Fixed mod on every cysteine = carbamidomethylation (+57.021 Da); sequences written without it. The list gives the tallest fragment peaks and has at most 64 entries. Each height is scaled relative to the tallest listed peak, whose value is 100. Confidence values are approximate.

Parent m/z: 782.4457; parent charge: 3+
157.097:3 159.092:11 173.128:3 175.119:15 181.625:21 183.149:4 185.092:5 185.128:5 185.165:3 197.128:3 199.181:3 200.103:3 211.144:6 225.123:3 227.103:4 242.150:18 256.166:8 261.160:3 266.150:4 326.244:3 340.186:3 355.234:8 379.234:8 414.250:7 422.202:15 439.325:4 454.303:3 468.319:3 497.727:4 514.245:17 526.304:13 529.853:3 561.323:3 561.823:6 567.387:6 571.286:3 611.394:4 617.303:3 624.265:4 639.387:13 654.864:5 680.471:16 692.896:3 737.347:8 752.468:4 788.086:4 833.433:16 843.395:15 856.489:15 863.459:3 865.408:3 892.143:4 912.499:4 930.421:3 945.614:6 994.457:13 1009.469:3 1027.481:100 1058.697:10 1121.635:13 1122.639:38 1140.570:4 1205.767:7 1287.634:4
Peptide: LQLVLLPPALFIPSPENEAQR
How sure: very high, 99%
Mods: none
Elemental formula: C109H177N27O30
Mass error: -0.1 ppm
Share of listed intensity explained: 63%
Observed mass: 2344.315 Da
Peaks accounted for: y9 at 1027.481; b2 at 242.150; y9^2 at 514.245; y15^2 at 833.433; b6 at 680.471; y7^2 at 422.202; y7 at 843.395; y1 at 175.119; internal-PPALF at 526.304; internal-PPALFI at 639.387; b10 at 1058.697; b3 at 355.234; internal-LPPA at 379.234; b11 at 1205.767; b5 at 567.387; b9 at 945.614; internal-LP at 211.144; internal-AL at 185.128; internal-PS at 185.092; y10 at 1140.570; internal-PPA at 266.150; y11 at 1287.634; internal-LP-CO at 183.149; internal-LVLL at 439.325; internal-PE at 227.103; y8 at 930.421; internal-LF at 261.160; b4 at 454.303; y9-H2O at 1009.469; internal-PS-CO at 157.097; b2-NH3 at 225.123; internal-AQ at 200.103; y5 at 617.303; internal-LVL at 326.244

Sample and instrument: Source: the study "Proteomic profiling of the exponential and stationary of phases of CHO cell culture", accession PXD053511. The sample originates from Cricetulus griseus. Cleaved with trypsin. MS instrument: Orbitrap Eclipse | fragmentation: HCD.